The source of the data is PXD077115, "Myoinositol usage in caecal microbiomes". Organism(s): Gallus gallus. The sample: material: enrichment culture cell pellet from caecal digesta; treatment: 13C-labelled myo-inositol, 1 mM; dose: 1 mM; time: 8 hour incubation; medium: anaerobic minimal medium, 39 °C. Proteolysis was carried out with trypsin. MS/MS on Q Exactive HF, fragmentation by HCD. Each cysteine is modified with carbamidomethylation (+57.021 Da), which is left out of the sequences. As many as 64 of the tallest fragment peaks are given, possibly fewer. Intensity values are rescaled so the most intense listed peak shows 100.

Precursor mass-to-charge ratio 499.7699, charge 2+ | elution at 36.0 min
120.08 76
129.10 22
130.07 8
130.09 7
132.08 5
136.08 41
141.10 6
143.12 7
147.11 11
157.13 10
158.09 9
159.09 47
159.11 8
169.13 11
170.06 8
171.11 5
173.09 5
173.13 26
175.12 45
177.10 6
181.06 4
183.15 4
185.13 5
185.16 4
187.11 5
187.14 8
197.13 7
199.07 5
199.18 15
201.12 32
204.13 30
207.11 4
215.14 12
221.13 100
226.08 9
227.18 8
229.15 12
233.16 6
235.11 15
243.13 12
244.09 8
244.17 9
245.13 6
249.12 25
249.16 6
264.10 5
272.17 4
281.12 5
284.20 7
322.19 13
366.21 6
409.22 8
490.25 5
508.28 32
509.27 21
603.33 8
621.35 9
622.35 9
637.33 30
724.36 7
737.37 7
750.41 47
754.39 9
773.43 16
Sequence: TFLEVFSR - high, 99%
Elemental formula: C47H71N11O13
Calculated monoisotopic mass: 997.5233 Da
Backbone bonds with an ion: 4 of 7
Protein match: Uncharacterized protein (A0A8V0XJ34)
Location: 2-9
Organism: Gallus gallus
Order taken from the database: T1-F2, E4-V5, F6-S7
Fragment ions: 221.13 (a2) | 120.08 (Imm-F) | 750.41 (y6) | 175.12 (y1) | 637.33 (y5) | 249.12 (b2) | 158.09 (y1-NH3) | 409.22 (y3) | 245.13 (y2-NH3)